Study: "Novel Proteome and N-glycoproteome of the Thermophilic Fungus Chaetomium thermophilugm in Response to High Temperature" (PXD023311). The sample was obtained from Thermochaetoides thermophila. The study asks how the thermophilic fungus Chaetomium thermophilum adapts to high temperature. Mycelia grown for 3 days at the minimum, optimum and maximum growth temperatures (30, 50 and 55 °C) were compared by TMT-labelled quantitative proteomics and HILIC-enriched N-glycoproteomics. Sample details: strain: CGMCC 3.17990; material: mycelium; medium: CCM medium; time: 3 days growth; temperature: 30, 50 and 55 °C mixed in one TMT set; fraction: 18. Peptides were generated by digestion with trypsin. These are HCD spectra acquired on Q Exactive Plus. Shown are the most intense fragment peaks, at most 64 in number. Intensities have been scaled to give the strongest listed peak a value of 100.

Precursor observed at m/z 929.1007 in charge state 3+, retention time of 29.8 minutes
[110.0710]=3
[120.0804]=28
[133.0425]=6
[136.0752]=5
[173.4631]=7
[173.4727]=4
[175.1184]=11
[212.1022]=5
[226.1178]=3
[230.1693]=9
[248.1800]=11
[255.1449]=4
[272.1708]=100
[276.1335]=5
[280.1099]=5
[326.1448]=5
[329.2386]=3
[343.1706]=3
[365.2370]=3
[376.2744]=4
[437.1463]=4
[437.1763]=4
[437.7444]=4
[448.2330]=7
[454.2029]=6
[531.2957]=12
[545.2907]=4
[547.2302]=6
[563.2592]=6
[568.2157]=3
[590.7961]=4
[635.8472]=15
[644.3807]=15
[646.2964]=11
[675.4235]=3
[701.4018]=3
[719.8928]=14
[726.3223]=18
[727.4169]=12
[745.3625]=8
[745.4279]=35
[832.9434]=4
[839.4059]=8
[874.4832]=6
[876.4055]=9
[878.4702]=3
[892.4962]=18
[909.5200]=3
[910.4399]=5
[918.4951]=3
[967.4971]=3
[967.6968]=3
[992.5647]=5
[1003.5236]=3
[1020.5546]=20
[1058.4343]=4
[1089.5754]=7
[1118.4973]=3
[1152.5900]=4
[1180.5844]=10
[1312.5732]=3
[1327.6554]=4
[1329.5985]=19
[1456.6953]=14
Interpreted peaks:
175.1184 → y1 +R
272.1708 → y2 +P
547.2302 → y4 +C[+57.0215]D
646.2964 → y5 +V
745.3625 → y6 +V
876.4055 → y7 +M
1118.4973 → y9 +NQ
1329.5985 → y11 +PN
329.2386 → b1 +[+229.1629]-V
531.2957 → b3 +SD
644.3807 → b4 +L
745.4279 → b5 +T
892.4962 → b6 +F
1020.5546 → b7 +Q
1180.5844 → b8 +C[+57.0215]
1327.6554 → b9 +F
1456.6953 → b10 +E
255.1449 → y2-NH3
1312.5732 → y11-NH3
727.4169 → b5-H2O
874.4832 → b6-H2O
1003.5236 → b7-NH3
992.5647 → a7
1152.5900 → a8
212.1022 → internal PN
276.1335 → internal FQ
326.1448 → internal PNN
437.1463 → internal C[+57.0215]FE
454.2029 → internal PNNQ
120.0804 → imm F
133.0425 → imm C(cam)
230.1693 → tag ion
Best hit: [+229.1629]-VSDLTFQC[+57.0215]FEPNNQMVVC[+57.0215]DPR (confidence 99%)
Precursor mass error: -2.5 ppm | Intensity explained: 70% | Bond coverage: 16 of 20 | Neutral mass: 2784.280 Da | Order taken from the database: S2-D3, P11-N12, N13-Q14, C18-D19